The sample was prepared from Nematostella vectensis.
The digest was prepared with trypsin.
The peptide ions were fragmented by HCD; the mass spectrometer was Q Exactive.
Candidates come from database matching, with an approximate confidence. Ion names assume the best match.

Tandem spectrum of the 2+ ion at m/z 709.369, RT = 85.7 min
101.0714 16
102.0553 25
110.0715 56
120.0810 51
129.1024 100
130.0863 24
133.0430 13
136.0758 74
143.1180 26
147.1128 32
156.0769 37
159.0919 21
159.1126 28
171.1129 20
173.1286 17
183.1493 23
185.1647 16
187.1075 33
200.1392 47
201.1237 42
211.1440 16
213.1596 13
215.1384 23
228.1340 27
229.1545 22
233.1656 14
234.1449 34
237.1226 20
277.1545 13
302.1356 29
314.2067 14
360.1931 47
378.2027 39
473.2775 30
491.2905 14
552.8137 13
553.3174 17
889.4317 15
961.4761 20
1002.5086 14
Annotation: y1 +K 147.1128; y2 +S 234.1449; b2 +NL 228.1340; y1-H2O 129.1024; y1-NH3 130.0863; a2 200.1392; E immonium 102.0553; H immonium 110.0715; Y immonium 136.0758
Sequences that fit:
1. NLYDHLSEVISK (toss-up, 60%)
2. SVDIIADNDLVDK as its M+1 isotope (long shot, 20%)
Measured neutral mass: 1416.723 Da